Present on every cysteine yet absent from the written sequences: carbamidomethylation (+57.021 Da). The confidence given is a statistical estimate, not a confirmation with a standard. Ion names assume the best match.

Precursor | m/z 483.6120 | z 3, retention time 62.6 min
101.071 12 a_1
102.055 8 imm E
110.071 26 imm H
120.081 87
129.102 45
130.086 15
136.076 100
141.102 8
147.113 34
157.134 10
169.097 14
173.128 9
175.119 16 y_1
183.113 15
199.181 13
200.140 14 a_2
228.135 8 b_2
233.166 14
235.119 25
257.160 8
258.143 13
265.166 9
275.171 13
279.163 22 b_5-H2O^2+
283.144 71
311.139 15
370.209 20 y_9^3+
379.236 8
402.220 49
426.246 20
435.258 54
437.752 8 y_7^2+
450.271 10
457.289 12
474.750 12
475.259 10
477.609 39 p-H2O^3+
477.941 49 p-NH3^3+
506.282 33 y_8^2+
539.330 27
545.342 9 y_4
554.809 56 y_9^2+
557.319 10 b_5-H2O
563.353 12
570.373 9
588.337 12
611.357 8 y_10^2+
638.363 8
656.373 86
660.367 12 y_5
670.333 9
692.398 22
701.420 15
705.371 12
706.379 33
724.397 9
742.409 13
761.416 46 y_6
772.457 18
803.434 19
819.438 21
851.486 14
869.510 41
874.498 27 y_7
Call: QVIPHITDEIKR - confident
Formula: C64H109N19O19; Theoretical neutral mass: 1447.8147 Da; Error: -0.4 ppm; Measured neutral mass: 1447.814 Da; Cleavage: one end was not made by the enzyme; Residues whose order the peaks leave open: Q1-V2, E9-K11

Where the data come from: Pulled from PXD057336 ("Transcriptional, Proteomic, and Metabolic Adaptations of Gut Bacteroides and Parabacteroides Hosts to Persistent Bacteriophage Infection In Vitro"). The protease here was trypsin. Spectra were recorded on Orbitrap Exploris 480 using HCD fragmentation.